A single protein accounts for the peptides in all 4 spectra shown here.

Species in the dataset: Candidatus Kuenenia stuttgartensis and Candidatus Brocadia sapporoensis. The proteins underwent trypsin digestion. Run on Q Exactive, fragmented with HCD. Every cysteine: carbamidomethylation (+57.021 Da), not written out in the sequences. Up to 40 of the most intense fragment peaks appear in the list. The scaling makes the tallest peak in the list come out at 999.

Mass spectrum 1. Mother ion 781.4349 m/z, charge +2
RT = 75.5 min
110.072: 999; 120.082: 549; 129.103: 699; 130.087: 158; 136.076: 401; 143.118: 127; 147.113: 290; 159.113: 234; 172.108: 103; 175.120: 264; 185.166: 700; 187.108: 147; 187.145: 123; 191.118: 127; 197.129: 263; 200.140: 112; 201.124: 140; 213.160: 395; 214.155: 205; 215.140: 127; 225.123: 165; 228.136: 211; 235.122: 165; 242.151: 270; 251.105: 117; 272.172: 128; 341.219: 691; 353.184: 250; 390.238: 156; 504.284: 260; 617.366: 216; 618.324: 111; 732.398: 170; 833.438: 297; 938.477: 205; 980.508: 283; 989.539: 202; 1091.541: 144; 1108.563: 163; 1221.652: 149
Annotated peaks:
y1 147.11
y4 390.24
y5 504.28
y6 617.37
y7 732.40
y8 833.44
y9 980.51
y10 1108.56
y11 1221.65
b2 213.16
b3 341.22
y1-18 129.10
y1-17 130.09
y10-17 1091.54
a2 185.17
int SV-28 159.11
int SV 187.11
int VQ-28 200.14
int QL-28 214.16
int VQ 228.14
int QL 242.15
F immonium 120.08
Potential peptides: {"LVQLQFTDINGSVK": 0.99}

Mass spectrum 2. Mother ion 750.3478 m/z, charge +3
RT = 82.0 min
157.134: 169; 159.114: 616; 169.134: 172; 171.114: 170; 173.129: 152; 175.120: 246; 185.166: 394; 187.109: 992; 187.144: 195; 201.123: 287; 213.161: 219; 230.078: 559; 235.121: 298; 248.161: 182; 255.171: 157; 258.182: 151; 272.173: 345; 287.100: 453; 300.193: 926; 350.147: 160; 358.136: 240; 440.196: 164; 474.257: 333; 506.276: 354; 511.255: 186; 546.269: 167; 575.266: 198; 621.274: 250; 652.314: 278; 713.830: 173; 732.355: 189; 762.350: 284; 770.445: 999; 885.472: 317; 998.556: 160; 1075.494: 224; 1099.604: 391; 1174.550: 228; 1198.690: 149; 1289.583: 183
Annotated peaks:
y1 175.12
y2 272.17
y4 506.28
y11 1289.58
y12^2 713.83
y13^2 762.35
b2 230.08
b3 287.10
b4 358.14
b11 1075.49
b12 1174.55
int PHD 350.15
Potential peptides: {"NDGAVAPTPHDVGSYFDFSPR": 0.99}
Further peaks fit a co-eluting peptide: SVLVTIDPEGNILK (2+), giving b2 187.11, b3 300.19, y7 770.45, y8 885.47, y9 998.56, y10 1099.60

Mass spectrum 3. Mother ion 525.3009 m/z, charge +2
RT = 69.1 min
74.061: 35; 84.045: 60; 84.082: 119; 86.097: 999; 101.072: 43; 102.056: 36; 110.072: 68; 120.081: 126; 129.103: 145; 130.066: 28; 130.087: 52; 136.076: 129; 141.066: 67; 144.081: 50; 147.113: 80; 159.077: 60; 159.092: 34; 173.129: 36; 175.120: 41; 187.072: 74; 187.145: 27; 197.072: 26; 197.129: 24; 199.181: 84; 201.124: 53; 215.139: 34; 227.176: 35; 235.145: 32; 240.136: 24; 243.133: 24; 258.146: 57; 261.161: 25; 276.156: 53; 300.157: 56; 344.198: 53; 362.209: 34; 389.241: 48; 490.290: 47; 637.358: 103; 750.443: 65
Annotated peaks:
y1 147.11
y2 276.16
y3 389.24
y4 490.29
y5 637.36
y6 750.44
b2 187.07
b3 300.16
y1-18 129.10
y1-17 130.09
y2-18 258.15
a2 159.08
int TL-28 187.15
int TL-18 197.13
int II-28 199.18
int TL 215.14
int II 227.18
int LE 243.13
int IF 261.16
int IFT-18 344.20
int IFT 362.21
T immonium 74.06
E-18 immonium 84.05
K-17 immonium 84.08
L/I immonium 86.10
E immonium 102.06
F immonium 120.08
Potential peptides: {"ADIIFTLEK": 0.99}

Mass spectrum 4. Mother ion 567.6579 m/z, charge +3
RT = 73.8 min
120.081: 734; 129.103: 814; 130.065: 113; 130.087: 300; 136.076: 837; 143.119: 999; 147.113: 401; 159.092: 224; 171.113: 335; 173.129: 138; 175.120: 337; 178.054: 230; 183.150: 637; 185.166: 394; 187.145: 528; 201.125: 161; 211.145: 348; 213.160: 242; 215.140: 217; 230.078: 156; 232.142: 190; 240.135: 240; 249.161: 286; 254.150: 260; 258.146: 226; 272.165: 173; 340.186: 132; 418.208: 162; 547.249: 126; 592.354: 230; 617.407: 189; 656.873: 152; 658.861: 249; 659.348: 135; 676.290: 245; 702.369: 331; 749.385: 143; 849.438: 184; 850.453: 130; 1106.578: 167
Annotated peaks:
y1 147.11
y6 702.37
y7 849.44
y9 1106.58
y11^2 658.86
b2 171.11
b3 272.17
y1-18 129.10
y1-17 130.09
y2-18 258.15
b3-18 254.15
a2 143.12
int PIE 340.19
F immonium 120.08
Potential peptides: {"AVTIPIEKFPESLEK": 0.99}

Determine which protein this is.
Glutamine synthetase (glnA_2, A0A2C9CBX8, Kuenenia stuttgartiensis).

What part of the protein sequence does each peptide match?
LVQLQFTDINGSVK (21-34), AVTIPIEKFPESLEK (35-49), NDGAVAPTPHDVGSYFDFSPR (141-161), ADIIFTLEK (169-177).

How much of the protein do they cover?
Out of 448 residues, 59; that is 13%.